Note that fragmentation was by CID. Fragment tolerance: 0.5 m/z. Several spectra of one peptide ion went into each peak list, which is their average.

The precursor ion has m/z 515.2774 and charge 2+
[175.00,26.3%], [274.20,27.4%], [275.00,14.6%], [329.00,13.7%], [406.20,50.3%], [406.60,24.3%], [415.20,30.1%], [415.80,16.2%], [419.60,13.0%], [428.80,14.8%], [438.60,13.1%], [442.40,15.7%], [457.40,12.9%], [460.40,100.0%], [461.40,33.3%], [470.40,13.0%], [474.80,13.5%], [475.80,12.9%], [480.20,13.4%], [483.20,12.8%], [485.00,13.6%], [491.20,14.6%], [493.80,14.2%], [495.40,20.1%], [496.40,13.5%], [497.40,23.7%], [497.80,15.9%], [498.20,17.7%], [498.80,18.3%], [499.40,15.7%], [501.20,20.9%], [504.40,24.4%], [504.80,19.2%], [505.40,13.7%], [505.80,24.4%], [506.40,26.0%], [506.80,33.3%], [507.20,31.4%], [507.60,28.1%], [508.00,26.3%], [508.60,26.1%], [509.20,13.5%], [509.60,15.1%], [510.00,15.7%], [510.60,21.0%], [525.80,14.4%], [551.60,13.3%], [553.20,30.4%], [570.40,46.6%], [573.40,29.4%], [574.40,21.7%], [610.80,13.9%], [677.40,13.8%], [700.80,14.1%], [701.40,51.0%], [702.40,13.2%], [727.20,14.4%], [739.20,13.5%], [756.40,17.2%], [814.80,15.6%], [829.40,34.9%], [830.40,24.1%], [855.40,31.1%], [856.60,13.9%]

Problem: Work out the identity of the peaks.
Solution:
y1+: 175.00
y2+: 274.20
b3+: 329.00
y6++: 415.20
b4+: 457.40
y3+: 460.40
y3+ iso1: 461.40
parent-H2O++: 506.40
parent-NH3++: 507.20
b5+: 570.40
y4+: 573.40
y5+: 701.40
y5+ iso1: 702.40
b6+: 756.40
y6+: 829.40
y6+ iso1: 830.40
b7+: 855.40
b7+ iso1: 856.60

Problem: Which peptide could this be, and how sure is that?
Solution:
* AEQQIWVR	secure

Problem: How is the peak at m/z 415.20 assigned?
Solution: The signal at m/z 415.20 is annotated y6++: the last 6 residues (QQIWVR), charge 2+.